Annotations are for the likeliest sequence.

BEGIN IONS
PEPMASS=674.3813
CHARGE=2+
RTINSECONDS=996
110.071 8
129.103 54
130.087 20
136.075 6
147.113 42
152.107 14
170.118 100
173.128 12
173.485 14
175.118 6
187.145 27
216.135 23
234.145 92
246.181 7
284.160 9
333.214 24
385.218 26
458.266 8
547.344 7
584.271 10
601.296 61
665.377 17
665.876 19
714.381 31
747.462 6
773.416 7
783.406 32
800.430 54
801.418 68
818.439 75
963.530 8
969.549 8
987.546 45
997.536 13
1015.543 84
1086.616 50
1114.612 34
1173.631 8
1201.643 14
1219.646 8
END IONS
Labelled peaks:
129.103 → y1-H2O
130.087 → y1-NH3
147.113 → y1
216.135 → y2-H2O
234.145 → y2
333.214 → y3
385.218 → b3
547.344 → y4
584.271 → b5-NH3
601.296 → b5
665.377 → precursor-H2O++
665.876 → precursor-H2O++ M+1
714.381 → b6
747.462 → y6
773.416 → a7
783.406 → b7-H2O
801.418 → b7
963.530 → y8
987.546 → a8
997.536 → b8-H2O
1015.543 → b8
1086.616 → a9
1114.612 → b9
1173.631 → y10-H2O
1201.643 → b10
Call: RIDTDLSK(hib)VSK
Certainty: fairly high
Mods: hydroxyisobutyrylation on K8; Cleavages seen: 7 of 10; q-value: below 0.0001; Source protein: Succinate dehydrogenase [ubiquinone] iron-sulfur subunit, mitochondrial (Sdhb, Q9CQA3); Residues: 118-128; Precursor neutral mass: 1346.748 Da

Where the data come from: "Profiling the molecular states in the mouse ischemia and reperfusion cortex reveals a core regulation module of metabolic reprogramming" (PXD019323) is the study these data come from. Derived from Mus musculus. The digest was prepared with trypsin. MS instrument: Q Exactive Plus | fragmentation: HCD.